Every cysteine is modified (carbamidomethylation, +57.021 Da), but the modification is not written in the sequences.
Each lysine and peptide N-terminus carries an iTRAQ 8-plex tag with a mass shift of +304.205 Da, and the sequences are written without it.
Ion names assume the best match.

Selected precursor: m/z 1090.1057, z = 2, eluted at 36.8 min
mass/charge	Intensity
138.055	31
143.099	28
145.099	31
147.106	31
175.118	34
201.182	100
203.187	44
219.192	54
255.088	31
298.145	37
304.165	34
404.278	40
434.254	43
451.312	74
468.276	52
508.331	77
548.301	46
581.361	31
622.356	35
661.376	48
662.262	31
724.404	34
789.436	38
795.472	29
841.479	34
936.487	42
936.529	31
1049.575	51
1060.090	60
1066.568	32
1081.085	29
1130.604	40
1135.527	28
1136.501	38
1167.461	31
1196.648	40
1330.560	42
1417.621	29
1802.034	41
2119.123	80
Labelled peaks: 451.31 [y1+ +K] | 508.33 [y2+ +G] | 724.40 [y4+ +TD] | 1130.60 [y8+] | 622.36 [y9++ +I] | 434.25 [b1+ +E] | 548.30 [b2+ +N] | 661.38 [b3+ +I] | 789.44 [b4+ +Q] | 936.49 [b5+ +F] | 1049.58 [b6+ +I] | 1196.65 [b7+ +F] | 1081.09 [precursor-H2O++]
What it could be: {"ENIQFIFSTATDGK": "99%"}
Intensity explained: 35%
Cleavages seen: 10 of 13
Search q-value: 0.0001
Measured neutral mass: 2178.197 Da

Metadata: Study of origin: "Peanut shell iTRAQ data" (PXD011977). Species sampled: Arachis hypogaea. The sample: run type: fraction series; material: shell; extract: high-pH reversed-phase peptide fraction; itraq channels: mixed treatment conditions. Proteolysis: trypsin. Acquisition was done on TripleTOF 5600.